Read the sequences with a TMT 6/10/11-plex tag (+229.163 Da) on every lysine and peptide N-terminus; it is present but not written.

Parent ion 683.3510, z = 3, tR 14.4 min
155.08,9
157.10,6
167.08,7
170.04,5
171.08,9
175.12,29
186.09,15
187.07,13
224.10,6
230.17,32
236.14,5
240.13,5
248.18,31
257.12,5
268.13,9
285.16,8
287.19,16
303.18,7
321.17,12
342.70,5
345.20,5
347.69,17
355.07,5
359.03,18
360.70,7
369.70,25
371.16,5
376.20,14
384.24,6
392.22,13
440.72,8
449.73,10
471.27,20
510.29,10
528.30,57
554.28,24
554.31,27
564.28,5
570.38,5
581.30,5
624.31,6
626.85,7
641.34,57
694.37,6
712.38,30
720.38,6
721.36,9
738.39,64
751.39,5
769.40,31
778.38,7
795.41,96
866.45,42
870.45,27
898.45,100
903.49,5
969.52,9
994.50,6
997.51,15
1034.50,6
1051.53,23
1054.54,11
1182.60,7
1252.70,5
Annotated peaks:
- y1 +R, 175.12
- y3 +GA, 303.18
- y7, 641.34
- y7(2+), 321.17
- y8 +P, 738.39
- y8(2+), 369.70
- y9 +G, 795.41
- y10 +A, 866.45
- y11 +Q, 994.50
- y12 +G, 1051.53
- b1 +G, 287.19
- b2 +P, 384.24
- b3 +S, 471.27
- b4 +G, 528.30
- b6 +PS, 712.38
- b7 +G, 769.40
- b8 +E, 898.45
- b9 +V, 997.51
- b10 +G, 1054.54
- b11 +Q, 1182.60
- y7-NH3, 624.31
- y8-NH3, 721.36
- y9-NH3, 778.38
- y12-NH3, 1034.50
- b4-H2O, 510.29
- b6-H2O, 694.37
- b7-H2O, 751.39
- a8, 870.45
- a9, 969.52
- int. GP, 155.08
- int. VG, 157.10
- int. GP(+15.99), 171.08
- int. GQ, 186.09
- int. GE, 187.07
- int. GQA, 257.12
- int. PGP(+15.99), 268.13
- int. VGQ, 285.16
- int. PSGE, 371.16
- whole tag, 230.17
Peptide: GPSGPSGEVGQAGPPGP(+15.99)AGAR
Conf.: 45%
Next best: none
Neutral mass: 2047.031 Da

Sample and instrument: The sample comes from Haliotis discus hannai. Sample conditions: run type: fraction series; material: cerebral ganglion; time of day: 00:00 (group D) and 12:00 (group L) mixed in TMT set. Enzymatic digestion was performed using trypsin. Fragmentation: HCD; instrument: LTQ FT.